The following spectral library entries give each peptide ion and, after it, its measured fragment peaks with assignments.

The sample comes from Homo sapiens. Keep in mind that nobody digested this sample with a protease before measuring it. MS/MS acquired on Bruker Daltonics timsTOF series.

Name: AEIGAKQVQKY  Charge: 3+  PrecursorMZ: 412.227
222.112;4
234.981;6
235.145;4
240.127;8
277.139;4 "b6-NH3^2"
310.169;26 "y2"
313.570;5
321.182;5
331.572;5
349.214;6
353.160;8
356.211;14
357.200;4
370.241;6 "internal-IGAK"
376.081;4
384.207;6
385.088;4
386.541;7
396.169;7
399.846;5
400.556;5
402.213;17
403.687;8
410.200;6
436.268;12
438.237;8 "y3"
455.256;10
462.762;7
480.288;8
484.279;27 "internal-KQVQ"
499.278;28
501.307;10
509.787;7
512.283;11
522.719;7
537.295;14 "y4"
555.238;10
571.244;6
573.821;10 "y10-NH3^2"
575.284;9
578.305;10
581.188;6
582.311;10 "y10^2"
582.813;15
586.261;13
591.322;6
595.319;7
597.355;21
600.829;5
612.338;17
614.395;6
618.267;5
627.328;5
628.327;9
630.247;4
645.362;4
647.352;12
649.328;4
655.282;6
663.346;5
665.352;8 "y5"
666.356;13
668.300;4
673.316;4
683.419;4
690.382;8
697.417;7
706.398;4
708.407;13
723.292;5
725.426;58
740.432;28
742.452;5
756.384;5
758.440;20
765.351;8
768.409;10
771.080;5
774.413;4
792.379;5
793.437;12 "y6"
810.444;4
812.736;7
814.434;4
836.448;4
853.524;7
854.462;5
855.463;16
863.413;15
876.507;5
877.478;11
883.479;13
904.496;17 "y8-NH3"
905.472;5
908.480;11 "b9-NH3"
921.502;90 "y8"
923.517;7
1034.588;100 "y9"
1102.614;15
1208.798;10
Assignment confidence: 99%

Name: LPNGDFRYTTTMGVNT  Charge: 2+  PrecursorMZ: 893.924
372.184;1 "y4-H2O"
390.198;1 "y4"
497.234;2 "b5"
521.231;2 "y5"
622.279;3 "y6"
633.805;2 "b11^2"
723.336;2 "y7"
759.860;1
768.367;1 "b14-H2O^2"
800.398;1 "b7"
816.351;1
837.381;3 "y15^2"
896.266;1
1064.505;2 "b9"
1135.483;1
1166.566;1
1266.610;3 "b11"
1291.613;1
1341.565;2
1397.645;6 "b12"
1413.633;1
1440.678;3
1454.672;12 "b13"
1525.751;4 "a14"
1553.739;22 "b14"
1556.742;3
1605.783;2
1649.741;1 "b15-H2O"
1656.750;1 "y15-NH3"
1667.789;16 "b15"
1670.774;2
1674.771;1
1724.825;2
1740.803;2
1751.815;3
1768.806;10
1769.184;2
1769.809;13
1784.858;1
1786.830;100 "p"
Assignment confidence: 99%

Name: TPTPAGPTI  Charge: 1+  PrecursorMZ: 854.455
226.115;1 "internal-PAG"
252.129;1
256.139;2
261.080;2
263.132;1
267.146;1
273.095;1
282.135;2
283.137;9
300.150;2 "b3"
302.028;2
311.135;4
312.173;2
321.123;1
323.156;1
325.184;1
327.157;2
329.146;2
330.195;5 "y3"
337.148;2
339.179;2
343.181;3
344.180;2
353.178;1
361.168;2
367.192;3 "internal-PTPA"
369.209;6 "y4-H2O"
371.190;2
377.221;1
384.185;1
387.220;5 "y4"
392.183;1
397.221;3
406.203;4
424.229;2
426.179;1
426.662;1
440.238;6 "y5-H2O"
441.250;2
442.222;4
447.188;2
468.241;13 "b5"
489.056;1
489.242;2
492.209;2
495.225;1
496.258;2
497.225;1
507.247;12 "b6-H2O"
511.248;2
515.168;1
517.299;1
519.285;2
524.190;1
525.262;12 "b6"
537.295;7 "y6-H2O"
545.215;1
555.308;100 "y6"
557.303;1
577.287;2
586.303;5
596.087;1
599.290;2
607.318;1
610.326;1
611.120;1
617.233;2
620.329;2
634.213;1
637.275;1
638.342;5 "y7-H2O"
649.297;3
651.319;1
654.326;2
656.359;29 "y7"
667.158;6
680.348;1
684.347;2
693.365;1
698.317;1
705.349;6 "b8-H2O"
723.367;6 "b8"
735.416;2 "y8-H2O"
738.309;1
741.381;5
753.412;14 "y8"
754.402;2
773.386;1
808.448;1
810.426;5
818.428;3
820.456;2
836.358;1
836.448;16 "p-H2O"
856.272;1
858.355;1
Assignment confidence: 99%

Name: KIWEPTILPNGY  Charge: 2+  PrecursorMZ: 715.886
239.101;2 "y2"
269.121;2 "internal-PNG"
295.074;2
353.141;3 "y3"
387.156;4
409.662;1
411.240;2 "b3-NH3"
425.265;5
432.180;10 "y4-H2O"
433.167;25 "y4-NH3"
450.192;69 "y4"
452.207;2
479.234;2
497.291;2
524.293;2
539.207;2
539.283;2 "b4-H2O"
541.289;2
543.287;1
545.266;6
546.246;2 "y5-NH3"
555.310;1
557.305;15 "b4"
563.273;19 "y5"
575.219;1
582.310;2
593.308;3
601.346;2
604.285;1
610.312;1
613.342;2
622.351;1
627.323;5
634.300;2
637.392;2
640.992;2
641.259;1
658.310;2
666.450;3
668.306;1
670.383;4
672.510;2
682.412;2
693.372;2
705.378;2
708.394;2
712.419;2
720.417;2
726.015;2
737.409;4 "b6-H2O"
740.034;2
740.386;5
743.413;3
755.402;7 "b6"
763.292;2
769.141;1
788.854;1
804.217;1
810.798;1
816.682;2
822.427;2
830.908;2
840.482;5 "a7"
850.484;5 "b7-H2O"
852.531;2
853.476;2
857.448;2 "y8-NH3"
868.490;23 "b7"
874.470;9 "y8"
883.269;4
929.432;2
935.564;3
938.591;1
947.489;2
953.577;13 "a8"
963.563;7 "b8-H2O"
965.548;4
968.529;1
972.428;1
981.570;100 "b8"
985.927;1
1036.621;1
1036.914;1
1039.408;3
1080.622;2
1081.718;1
1093.505;4
1096.640;4
1106.626;3
1171.572;3 "y10-H2O"
1174.612;2
1192.670;9 "b10"
1249.690;2 "b11"
1314.143;1
1412.738;16
1432.771;11
1592.633;1
1628.900;3
1677.806;3
2464.287;2
Assignment confidence: 99%

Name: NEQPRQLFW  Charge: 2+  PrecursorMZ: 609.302
244.091;3 "b2"
295.093;1
313.116;1
320.087;1
352.162;10 "y2"
355.119;2 "b3-NH3"
365.184;2
368.181;1 "b6-H2O^2"
372.145;10 "b3"
382.215;1 "internal-QPR"
383.156;1
419.722;5
425.216;4 "b7-NH3^2"
427.638;1
433.719;2 "b7^2"
434.224;2
467.301;3
478.278;1
493.260;4
495.301;3 "internal-PRQL"
510.272;2 "internal-QPRQ"
517.266;1
530.744;1
578.316;2
595.363;2
596.295;1
600.291;2 "p-H2O^2"
600.787;3 "p-NH3^2"
606.331;2
614.372;4
621.301;1
623.357;3
625.297;6 "b5"
640.372;2
642.352;5
650.311;1
660.379;1
666.330;1
685.344;2
718.370;2
725.381;3
734.388;4
736.329;3 "b6-NH3"
742.429;3
749.394;4 "y5"
752.394;3
753.379;31
762.385;5
770.426;5
790.415;1
804.402;1
829.433;4 "y6-NH3"
833.393;1
838.447;13 "a7"
846.455;100 "y6"
849.410;8 "b7-NH3"
866.442;67 "b7"
881.446;5
883.436;1
885.450;1
899.454;1
901.451;2
909.452;4
956.503;10
963.461;1
967.498;2
974.515;42 "y7"
979.462;2
985.518;15 "a8"
995.503;3 "b8-H2O"
996.492;9 "b8-NH3"
1013.512;63 "b8"
1032.526;1
1096.520;2
1103.540;2 "y8"
1113.546;13
1163.565;2
1181.624;2
1194.804;2
1217.592;7 "p"
Assignment confidence: 99%

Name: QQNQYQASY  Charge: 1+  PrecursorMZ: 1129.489
292.128;4 "internal-QY"
354.137;7
364.161;4
371.161;23 "b3"
393.183;5
406.168;5 "internal-NQY"
420.168;4
429.077;4
432.183;6
438.168;4
443.147;5
450.196;4 "y4-H2O"
465.179;8
466.173;11
468.202;14 "y4"
469.219;5
481.210;14 "b4-H2O"
482.191;60 "b4-NH3"
499.219;34 "b4"
517.205;8
519.279;7
534.225;11 "internal-QNQY"
543.245;7
545.193;6
562.238;5
567.252;4
570.227;5
588.241;6
600.238;24
605.264;14
610.287;6
614.253;4
616.273;5
617.260;12
619.273;5
628.256;9
630.240;6
631.263;11 "y5"
634.290;15 "a5"
636.264;6
637.222;11
644.271;4 "b5-H2O"
645.257;72 "b5-NH3"
662.282;76 "b5"
673.259;5
676.287;4
679.307;20
683.349;4
688.294;4
699.262;7
705.334;5
712.264;4
716.291;6
724.306;4
733.335;7
739.264;12
744.294;4
746.334;4
756.283;9
759.307;16 "y6"
764.347;4
765.173;4
772.327;10 "b6-H2O"
773.327;31 "b6-NH3"
787.390;5
790.340;37 "b6"
792.292;7
793.253;4
803.294;6
811.283;9
813.309;4
816.359;10
827.329;19
838.375;7
844.347;60 "b7-NH3"
845.366;21
861.379;53 "b7"
873.369;16 "y7"
881.318;4
897.341;4
930.404;8 "b8-H2O"
931.382;21 "b8-NH3"
948.412;29 "b8"
949.395;4
968.400;6
989.373;5
1003.262;4
1003.402;6
1012.409;10
1043.481;5
1051.525;4
1065.470;7
1076.424;5
1078.399;4
1087.415;4
1093.458;8
1094.444;24
1111.471;100 "p-H2O"
1113.477;14
1131.607;45
Assignment confidence: 99%